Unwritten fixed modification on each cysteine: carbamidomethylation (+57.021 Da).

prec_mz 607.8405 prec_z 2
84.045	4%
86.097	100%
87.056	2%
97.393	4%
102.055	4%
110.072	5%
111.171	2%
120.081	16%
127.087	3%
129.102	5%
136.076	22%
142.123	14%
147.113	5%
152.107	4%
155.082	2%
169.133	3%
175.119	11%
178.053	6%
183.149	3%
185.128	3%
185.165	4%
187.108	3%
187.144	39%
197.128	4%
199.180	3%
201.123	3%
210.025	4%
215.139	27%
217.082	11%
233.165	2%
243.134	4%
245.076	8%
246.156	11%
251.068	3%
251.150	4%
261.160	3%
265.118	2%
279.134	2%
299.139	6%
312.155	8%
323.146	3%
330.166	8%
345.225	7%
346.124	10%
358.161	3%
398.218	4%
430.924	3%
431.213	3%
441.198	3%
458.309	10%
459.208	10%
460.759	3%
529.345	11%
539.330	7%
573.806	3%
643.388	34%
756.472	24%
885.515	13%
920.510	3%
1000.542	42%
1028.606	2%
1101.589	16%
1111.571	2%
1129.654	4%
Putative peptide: ITDELNALVAR
P(correct): 0.99
Chemical formula: C52H91N15O18 | Theoretical neutral mass: 1213.6667 Da | Mass error: -0.2 ppm | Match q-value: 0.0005 | Peptide ends: one end was not made by the enzyme | Order taken from the database: none
What each peak is: Imm-E-H2O (84.045), Imm-L/I (86.097), Imm-N (87.056), Imm-E (102.055), y1 (175.119), internal AL (185.128), a2 (187.144), b2-H2O (197.128), b2 (215.139), internal TD (217.082), internal EL (243.134), internal DE (245.076), y2 (246.156), b3-H2O (312.155), b3 (330.166), y3 (345.225), internal TDE (346.124), internal DEL (358.161), a4 (431.213), b4-H2O (441.198), y4 (458.309), b4 (459.208), y5 (529.345), y6 (643.388), y7 (756.472), y8 (885.515), y9 (1000.542), y10 (1101.589)

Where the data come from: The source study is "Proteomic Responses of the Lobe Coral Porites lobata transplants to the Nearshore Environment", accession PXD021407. Species: Porites lobata. Conditions of this sample: material: coral fragment; extract: host S9 post-mitochondrial protein fraction, tryptic digest. Proteins were subjected to digestion with trypsin. The measurements used Q Exactive as the mass spectrometer and HCD for fragmentation.